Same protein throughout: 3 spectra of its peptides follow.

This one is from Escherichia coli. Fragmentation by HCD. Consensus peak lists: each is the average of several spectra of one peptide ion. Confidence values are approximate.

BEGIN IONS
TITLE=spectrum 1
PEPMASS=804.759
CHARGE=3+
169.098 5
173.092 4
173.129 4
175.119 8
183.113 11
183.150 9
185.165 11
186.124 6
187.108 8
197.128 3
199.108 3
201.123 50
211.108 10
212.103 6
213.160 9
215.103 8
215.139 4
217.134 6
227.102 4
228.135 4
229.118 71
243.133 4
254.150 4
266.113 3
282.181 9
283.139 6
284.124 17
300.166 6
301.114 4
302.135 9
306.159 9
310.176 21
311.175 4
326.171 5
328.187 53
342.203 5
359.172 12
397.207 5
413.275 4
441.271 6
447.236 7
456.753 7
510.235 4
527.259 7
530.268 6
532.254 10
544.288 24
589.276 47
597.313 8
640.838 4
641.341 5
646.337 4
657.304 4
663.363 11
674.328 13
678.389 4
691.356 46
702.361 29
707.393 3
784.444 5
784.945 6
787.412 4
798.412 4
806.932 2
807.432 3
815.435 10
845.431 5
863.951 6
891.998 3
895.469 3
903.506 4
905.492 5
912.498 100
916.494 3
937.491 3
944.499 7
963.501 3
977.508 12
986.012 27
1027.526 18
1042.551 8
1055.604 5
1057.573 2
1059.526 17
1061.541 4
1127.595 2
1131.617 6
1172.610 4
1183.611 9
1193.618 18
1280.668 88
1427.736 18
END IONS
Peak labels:
175.119: y1
185.165: internal VL-CO
187.108: internal VD-CO
199.108: internal PE-CO
201.123: a2
211.108: b2-H2O
213.160: internal VL
215.103: internal VD
227.102: internal PE
229.118: b2
254.150: internal PGV
266.113: internal GPE-H2O
284.124: internal GPE
306.159: y2
310.176: b3-H2O
311.175: b3-H2O M+1
326.171: internal DPL
328.187: b3
359.172: internal PFN
397.207: internal LGPE
413.275: a4
441.271: b4
456.753: y8 2+
532.254: y4
589.276: y5
640.838: y12 2+
641.341: y12 2+ M+1
702.361: y6
798.412: y7-NH3
895.469: y8-NH3
912.498: y8
1027.526: y9
1183.611: y11
1280.668: y12
1427.736: y13
Best match: EVVLPFNK[+58.0055]FPGVDPLLGPEMR (prob. 99%)

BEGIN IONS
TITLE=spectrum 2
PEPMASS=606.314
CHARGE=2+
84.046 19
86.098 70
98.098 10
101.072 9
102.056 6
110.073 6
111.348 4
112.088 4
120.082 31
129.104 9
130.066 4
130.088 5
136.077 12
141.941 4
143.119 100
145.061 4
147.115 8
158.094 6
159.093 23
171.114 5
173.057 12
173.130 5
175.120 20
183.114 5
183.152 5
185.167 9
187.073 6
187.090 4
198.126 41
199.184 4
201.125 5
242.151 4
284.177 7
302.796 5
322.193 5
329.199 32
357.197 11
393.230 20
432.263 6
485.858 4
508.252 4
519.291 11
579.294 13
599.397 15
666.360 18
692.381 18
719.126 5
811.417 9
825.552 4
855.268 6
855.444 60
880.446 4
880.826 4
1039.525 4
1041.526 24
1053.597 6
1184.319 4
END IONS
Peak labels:
86.098: imm L/I
112.088: imm R-NH3
120.082: imm F
136.077: imm Y
143.119: a1
158.094: y1-NH3
159.093: imm W
171.114: b1
175.120: y1
187.073: internal AD
322.193: y2
329.199: a2
357.197: b2
393.230: y3
508.252: y4
579.294: y5
692.381: y6
855.444: y7
1041.526: y8
Best match: [+57.0215]-IWYIADAFR (prob. 99%)

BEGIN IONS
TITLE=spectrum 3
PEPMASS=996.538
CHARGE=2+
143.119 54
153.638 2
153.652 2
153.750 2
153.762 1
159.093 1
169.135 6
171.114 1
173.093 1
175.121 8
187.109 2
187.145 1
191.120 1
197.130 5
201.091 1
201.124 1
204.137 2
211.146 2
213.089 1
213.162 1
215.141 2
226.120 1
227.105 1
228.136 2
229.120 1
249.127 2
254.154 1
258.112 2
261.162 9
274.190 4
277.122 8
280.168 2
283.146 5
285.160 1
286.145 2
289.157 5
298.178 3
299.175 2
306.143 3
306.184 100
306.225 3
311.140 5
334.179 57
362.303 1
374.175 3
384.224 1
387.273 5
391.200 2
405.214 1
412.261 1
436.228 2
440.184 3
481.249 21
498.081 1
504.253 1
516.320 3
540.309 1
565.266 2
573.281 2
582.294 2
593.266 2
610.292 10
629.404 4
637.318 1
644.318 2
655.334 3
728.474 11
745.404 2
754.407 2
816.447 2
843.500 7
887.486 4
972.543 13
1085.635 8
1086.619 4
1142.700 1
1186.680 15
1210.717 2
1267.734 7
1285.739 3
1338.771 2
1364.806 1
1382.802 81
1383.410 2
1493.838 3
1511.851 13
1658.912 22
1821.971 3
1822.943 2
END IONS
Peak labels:
143.119: a1
169.135: internal PV-CO
171.114: b1
175.121: y1
187.145: internal TL-CO
197.130: internal PV
201.124: internal VT
213.162: internal VL
215.141: internal TL
227.105: internal EP
249.127: internal FE-CO
274.190: y2
277.122: internal FE
280.168: internal PVT-H2O
283.146: internal YF-CO
298.178: internal PVT
306.184: a2
311.140: internal YF
334.179: b2
374.175: internal FEP
387.273: y3
440.184: internal YFE
481.249: b3
516.320: y4
540.309: internal PVTLE
582.294: a4
610.292: b4
629.404: y5
655.334: internal PVTLED
728.474: y6
843.500: y7
972.543: y8
1085.635: y9
1186.680: y10
1267.734: y11-H2O
1285.739: y11
1382.802: y12
1493.838: y13-H2O
1511.851: y13
1658.912: y14
1821.971: y15
Best match: [+57.0215]-LYFEPVTLEDVLEIVR (prob. 99%)

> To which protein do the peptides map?
Carbamoyl phosphate synthase large chain (carB, P00968).

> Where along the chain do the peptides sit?
IWYIADAFR (436-444), LYFEPVTLEDVLEIVR (616-631), EVVLPFNKFPGVDPLLGPEMR (892-912).

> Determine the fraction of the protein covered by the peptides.
46 of 1073 amino acid residues (4%).